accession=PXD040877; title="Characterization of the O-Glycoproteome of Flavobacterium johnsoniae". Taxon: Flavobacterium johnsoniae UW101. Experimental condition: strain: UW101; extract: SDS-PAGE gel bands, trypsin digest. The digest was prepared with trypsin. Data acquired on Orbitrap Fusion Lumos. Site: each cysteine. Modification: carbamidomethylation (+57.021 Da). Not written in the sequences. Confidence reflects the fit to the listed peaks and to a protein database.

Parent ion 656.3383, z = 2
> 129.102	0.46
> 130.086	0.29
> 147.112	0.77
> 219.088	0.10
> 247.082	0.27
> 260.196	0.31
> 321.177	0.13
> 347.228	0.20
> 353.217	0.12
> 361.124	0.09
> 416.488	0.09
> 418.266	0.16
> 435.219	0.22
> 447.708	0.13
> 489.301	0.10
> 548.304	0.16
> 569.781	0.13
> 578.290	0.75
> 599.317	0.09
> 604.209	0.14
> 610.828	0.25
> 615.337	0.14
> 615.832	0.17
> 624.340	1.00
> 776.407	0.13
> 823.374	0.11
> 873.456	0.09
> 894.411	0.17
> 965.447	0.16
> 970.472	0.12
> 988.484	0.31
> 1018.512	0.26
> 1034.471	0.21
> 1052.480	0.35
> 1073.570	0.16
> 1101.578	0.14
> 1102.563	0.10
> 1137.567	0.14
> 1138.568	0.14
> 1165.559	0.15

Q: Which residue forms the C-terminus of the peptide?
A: Lysine, i.e. K.

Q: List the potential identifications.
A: M[Oxidation]NREYLAASLK, 99%

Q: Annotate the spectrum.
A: 129.102 y1-H2O+, 130.086 y1-NH3+, 147.112 y1+, 260.196 y2+, 347.228 y3+, 418.266 y4+, 447.708 b7++, 489.301 y5+, 624.340 precursor-CH4SO++, 823.374 b6+, 894.411 b7+, 965.447 b8+, 988.484 b9-CH4SO+, 1034.471 b9-H2O+, 1052.480 b9+, 1137.567 a10+, 1138.568 a10+ 13C, 1165.559 b10+

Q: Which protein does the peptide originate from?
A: Succinate dehydrogenase/fumarate reductase iron-sulfur subunit (Fjoh_0675, A5FM51), residues 237 to 247.

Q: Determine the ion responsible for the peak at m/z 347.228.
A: Assignment for m/z 347.228: y3+, i.e. the last 3 residues (SLK), charge 1+.